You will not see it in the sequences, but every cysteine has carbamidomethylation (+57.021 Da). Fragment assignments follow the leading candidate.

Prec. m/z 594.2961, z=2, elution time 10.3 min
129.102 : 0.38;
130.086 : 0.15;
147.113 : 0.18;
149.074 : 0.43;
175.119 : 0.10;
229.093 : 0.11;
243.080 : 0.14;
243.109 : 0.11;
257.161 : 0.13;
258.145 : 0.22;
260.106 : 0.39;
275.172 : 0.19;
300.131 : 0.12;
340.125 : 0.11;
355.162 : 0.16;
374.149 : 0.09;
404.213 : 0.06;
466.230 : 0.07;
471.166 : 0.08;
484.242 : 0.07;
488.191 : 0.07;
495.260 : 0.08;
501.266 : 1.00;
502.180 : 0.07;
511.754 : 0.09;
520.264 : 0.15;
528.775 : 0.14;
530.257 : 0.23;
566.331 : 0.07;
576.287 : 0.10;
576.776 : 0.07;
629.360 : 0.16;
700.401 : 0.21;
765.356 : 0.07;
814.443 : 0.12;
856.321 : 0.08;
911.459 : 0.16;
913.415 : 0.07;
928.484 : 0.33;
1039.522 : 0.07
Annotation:
147.113 y1
275.172 y2
404.213 y3
501.266 y4
629.360 y5
700.401 y6
814.443 y7
928.484 y8
528.775 y9(2+)
260.106 b2
374.149 b3
488.191 b4
913.415 b8
129.102 y1-H2O
130.086 y1-NH3
257.161 y2-H2O
258.145 y2-NH3
484.242 y4-NH3
911.459 y8-NH3
1039.522 y9-NH3
520.264 y9-NH3(2+)
243.080 b2-NH3
471.166 b4-NH3
229.093 internal NN
243.109 internal QN
300.131 internal NNA
355.162 internal PEQ
ID: MQNNAKPEQK
Conf.: 0.99
Modified residues: none
Theoretical neutral mass: 1186.5765 Da
Explained intensity: 76%
Cleavages seen: 9 of 9
Protein match: Proteasomal ubiquitin receptor ADRM1 (ADRM1, Q16186)
Protein positions: 381-390
Organism: Homo sapiens
Order taken from the database: none

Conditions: The sample material stems from Homo sapiens. Experimental condition: clinical group: histologically normal; time: adult; material: ovary; extract: SDS-PAGE gel protein fractionation; method: gel fractionation, LTQ Orbitrap Elite; fraction: 16. Peptides were fragmented with HCD.